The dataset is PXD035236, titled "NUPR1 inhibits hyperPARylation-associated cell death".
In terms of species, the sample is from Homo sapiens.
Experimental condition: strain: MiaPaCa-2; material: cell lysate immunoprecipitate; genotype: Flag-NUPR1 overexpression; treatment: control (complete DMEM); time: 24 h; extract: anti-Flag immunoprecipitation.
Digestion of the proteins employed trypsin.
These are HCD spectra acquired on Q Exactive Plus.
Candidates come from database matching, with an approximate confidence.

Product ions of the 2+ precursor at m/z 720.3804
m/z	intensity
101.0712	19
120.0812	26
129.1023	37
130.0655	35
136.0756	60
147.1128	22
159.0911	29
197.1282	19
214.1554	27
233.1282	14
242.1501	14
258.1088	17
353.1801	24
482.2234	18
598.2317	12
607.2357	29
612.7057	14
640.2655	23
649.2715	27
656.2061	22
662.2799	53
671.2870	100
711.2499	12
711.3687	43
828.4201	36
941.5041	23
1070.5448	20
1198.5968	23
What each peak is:
ion	m/z
imm. Y	136.0756
precursor-H2O++	711.3687
y1-H2O	129.1023
y6	828.4201
a2	214.1554
imm. F	120.0812
b3-NH3	353.1801
y7	941.5041
y9	1198.5968
y1	147.1128
y8	1070.5448
a1	101.0712
b4-NH3	482.2234
int(QE)	258.1088
b2	242.1501
Putative peptide: QLQEIFENYKK
ID confidence: 0.99
Close rivals: none close
Modifications: none | Chemical formula: C66H102N16O20 | Calculated monoisotopic mass: 1438.7456 Da | Intensity explained: 51% | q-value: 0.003 | Neutral mass: 1438.746 Da